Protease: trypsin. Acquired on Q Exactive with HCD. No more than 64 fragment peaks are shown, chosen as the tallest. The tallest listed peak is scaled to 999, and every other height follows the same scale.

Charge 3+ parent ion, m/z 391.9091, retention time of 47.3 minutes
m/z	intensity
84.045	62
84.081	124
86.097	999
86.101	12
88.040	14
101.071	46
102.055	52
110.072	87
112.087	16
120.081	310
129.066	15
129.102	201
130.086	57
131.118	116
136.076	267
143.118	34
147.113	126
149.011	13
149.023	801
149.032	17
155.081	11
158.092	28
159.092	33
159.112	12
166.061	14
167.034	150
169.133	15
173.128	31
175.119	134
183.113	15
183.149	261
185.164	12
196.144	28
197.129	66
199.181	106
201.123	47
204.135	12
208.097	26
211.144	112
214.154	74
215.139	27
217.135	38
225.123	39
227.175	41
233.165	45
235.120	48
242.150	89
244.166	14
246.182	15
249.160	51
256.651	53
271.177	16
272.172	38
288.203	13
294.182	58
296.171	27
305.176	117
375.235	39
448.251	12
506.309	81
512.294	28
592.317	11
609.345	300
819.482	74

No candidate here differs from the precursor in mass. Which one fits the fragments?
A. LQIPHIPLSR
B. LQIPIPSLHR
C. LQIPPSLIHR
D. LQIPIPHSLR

Candidate D. The matched b and y ions number 4 for A, 7 for B, 3 for C and 9 for D.

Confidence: 99%
Annotation: 84.045 is Q-NH3 immonium, 86.097 is L/I immonium, 101.071 is Q immonium, 110.072 is H immonium, 112.087 is R-NH3 immonium, 158.092 is y1-NH3, 175.119 is y1, 214.154 is a2, 225.123 is b2-NH3, 242.150 is b2, 256.651 is y4(2+), 271.177 is y2-NH3, 288.203 is y2, 296.171 is y5-H2O(2+), 305.176 is y5(2+), 375.235 is y3, 512.294 is y4, 592.317 is y5-NH3, 609.345 is y5, 819.482 is y7